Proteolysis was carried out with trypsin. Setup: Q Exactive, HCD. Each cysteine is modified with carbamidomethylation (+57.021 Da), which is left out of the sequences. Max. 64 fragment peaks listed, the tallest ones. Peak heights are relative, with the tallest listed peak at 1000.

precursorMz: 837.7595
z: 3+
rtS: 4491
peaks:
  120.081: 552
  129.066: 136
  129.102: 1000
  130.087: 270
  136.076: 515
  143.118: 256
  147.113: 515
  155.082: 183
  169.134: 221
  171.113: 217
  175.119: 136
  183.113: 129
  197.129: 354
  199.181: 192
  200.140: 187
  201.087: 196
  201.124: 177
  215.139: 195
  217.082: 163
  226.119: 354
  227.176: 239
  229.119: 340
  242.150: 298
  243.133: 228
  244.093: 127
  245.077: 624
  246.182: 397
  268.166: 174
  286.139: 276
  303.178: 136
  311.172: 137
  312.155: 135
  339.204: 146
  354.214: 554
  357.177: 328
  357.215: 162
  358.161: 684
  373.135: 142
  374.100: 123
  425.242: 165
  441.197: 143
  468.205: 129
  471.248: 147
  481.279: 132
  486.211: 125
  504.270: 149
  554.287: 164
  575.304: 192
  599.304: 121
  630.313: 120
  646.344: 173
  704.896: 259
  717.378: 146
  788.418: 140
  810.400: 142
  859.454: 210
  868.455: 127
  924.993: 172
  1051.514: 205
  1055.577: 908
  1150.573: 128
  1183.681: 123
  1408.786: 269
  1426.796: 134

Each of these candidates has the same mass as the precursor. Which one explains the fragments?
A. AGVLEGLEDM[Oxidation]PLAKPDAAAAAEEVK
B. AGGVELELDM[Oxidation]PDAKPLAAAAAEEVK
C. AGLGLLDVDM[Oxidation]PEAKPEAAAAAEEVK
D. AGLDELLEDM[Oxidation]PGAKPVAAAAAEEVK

D
Matched b and y ion counts: 9 for A, 9 for B, 10 for C and 16 for D.

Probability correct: 99%
Interpreted peaks: b2 at 129.066; y1-H2O at 129.102; y1-NH3 at 130.087; y1 at 147.113; int. PGA at 226.119; b3 at 242.150; y2 at 246.182; int. PVA at 268.166; int. GLD at 286.139; int. PVAA at 339.204; int. PGAK at 354.214; b4 at 357.177; y3-H2O at 357.215; int. LDE at 358.161; b5-H2O at 468.205; y10-NH3^2 at 471.248; int. PVAAAA at 481.279; y4 at 504.270; y5 at 575.304; b6 at 599.304; y6 at 646.344; y15^2 at 704.896; y7 at 717.378; y8 at 788.418; y9 at 859.454; y11 at 1055.577; y12 at 1183.681; y15 at 1408.786